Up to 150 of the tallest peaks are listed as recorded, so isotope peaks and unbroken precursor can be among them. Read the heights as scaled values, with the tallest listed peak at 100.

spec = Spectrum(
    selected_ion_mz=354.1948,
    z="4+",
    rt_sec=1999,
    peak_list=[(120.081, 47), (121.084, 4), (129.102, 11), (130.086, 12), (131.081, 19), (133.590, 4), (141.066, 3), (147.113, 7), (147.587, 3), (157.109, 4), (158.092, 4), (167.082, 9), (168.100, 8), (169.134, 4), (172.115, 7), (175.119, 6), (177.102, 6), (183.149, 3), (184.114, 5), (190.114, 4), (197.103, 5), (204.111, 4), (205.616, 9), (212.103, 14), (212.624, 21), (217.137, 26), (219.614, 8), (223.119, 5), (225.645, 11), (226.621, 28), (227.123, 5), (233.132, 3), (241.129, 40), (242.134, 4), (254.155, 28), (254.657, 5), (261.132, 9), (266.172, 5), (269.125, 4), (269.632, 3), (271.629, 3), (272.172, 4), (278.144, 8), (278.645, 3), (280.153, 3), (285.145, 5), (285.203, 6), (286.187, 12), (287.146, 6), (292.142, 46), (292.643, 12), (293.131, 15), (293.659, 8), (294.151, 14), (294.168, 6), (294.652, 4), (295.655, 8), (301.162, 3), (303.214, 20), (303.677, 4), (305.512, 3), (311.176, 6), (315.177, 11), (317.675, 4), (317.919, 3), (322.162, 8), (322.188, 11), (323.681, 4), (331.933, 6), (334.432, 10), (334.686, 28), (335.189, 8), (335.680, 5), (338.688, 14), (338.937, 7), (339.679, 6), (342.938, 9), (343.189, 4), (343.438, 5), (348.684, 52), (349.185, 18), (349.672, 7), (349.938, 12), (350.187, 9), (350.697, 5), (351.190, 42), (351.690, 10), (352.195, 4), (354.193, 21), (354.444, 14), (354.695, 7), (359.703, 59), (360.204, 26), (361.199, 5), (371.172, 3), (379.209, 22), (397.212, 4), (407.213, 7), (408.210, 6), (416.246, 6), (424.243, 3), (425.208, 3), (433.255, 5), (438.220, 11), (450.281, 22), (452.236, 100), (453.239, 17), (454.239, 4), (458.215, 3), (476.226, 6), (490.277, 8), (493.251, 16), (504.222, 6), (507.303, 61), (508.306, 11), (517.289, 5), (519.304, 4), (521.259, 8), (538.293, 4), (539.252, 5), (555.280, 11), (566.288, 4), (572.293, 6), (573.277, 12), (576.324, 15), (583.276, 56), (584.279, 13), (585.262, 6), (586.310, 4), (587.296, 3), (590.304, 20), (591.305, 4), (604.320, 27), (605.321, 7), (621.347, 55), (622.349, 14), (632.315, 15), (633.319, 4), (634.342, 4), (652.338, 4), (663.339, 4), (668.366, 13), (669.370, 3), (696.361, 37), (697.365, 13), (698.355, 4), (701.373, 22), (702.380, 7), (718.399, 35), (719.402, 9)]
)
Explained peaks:
147.11 y1 +K
303.21 y2 +R
450.28 y3 +F
225.65 y3++
507.30 y4 +G
254.16 y4++
621.35 y5 +N
311.18 y5++
718.40 y6 +P
359.70 y6++
416.25 y7++ +L
315.18 b2 +(cam)-TR
158.09 b2++
452.24 b3 +H
226.62 b3++
583.28 b4 +M
292.14 b4++
696.36 b5 +L
348.68 b5++
397.21 b6++ +P
322.16 b8+++ +NG
129.10 y1-H2O
130.09 y1-NH3
285.20 y2-H2O
286.19 y2-NH3
433.26 y3-NH3
490.28 y4-NH3
604.32 y5-NH3
701.37 y6-NH3
351.19 y6-NH3++
339.68 b5-H2O++
131.08 a1
424.24 a3
555.28 a4
668.37 a5
349.94 p-NH3++++
354.19 p++++
212.10 PN internal
266.17 RH-CO internal
269.13 PNG internal
294.17 RH internal
361.20 GFR internal
425.21 RHM internal
538.29 RHML internal
572.29 PNGFR internal
120.08 Imm-F
121.08 Imm-F M+1
227.12 b3++ M+1
254.66 y4++ M+1
292.64 b4++ M+1
349.19 b5++ M+1
350.19 p-NH3++++ M+1
351.69 y6-NH3++ M+1
352.20 y6-NH3++ M+2
354.44 p++++ M+1
354.70 p++++ M+2
360.20 y6++ M+1
453.24 b3 M+1
454.24 b3 M+2
508.31 y4 M+1
584.28 b4 M+1
605.32 y5-NH3 M+1
622.35 y5 M+1
669.37 a5 M+1
697.37 b5 M+1
702.38 y6-NH3 M+1
719.40 y6 M+1
Peptide call: (cam)-TRHMLPNGFRK
Assignment confidence: 0.60
Lower-ranked matches: TRH(cam)MLPNGFRK 0.10
Observed mass: 1412.750 Da

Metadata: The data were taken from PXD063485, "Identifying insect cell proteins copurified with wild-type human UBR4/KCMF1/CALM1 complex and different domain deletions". The sample was taken from Trichoplusia ni. Conditions of this sample: strain: High Five cells; material: purified recombinant human UBR4/KCMF1/CALM1 complex with copurified insect proteins; extract: HisTrap affinity and size-exclusion purification. Protein digestion was performed with trypsin. Data were collected with HCD fragmentation on Orbitrap Exploris 480.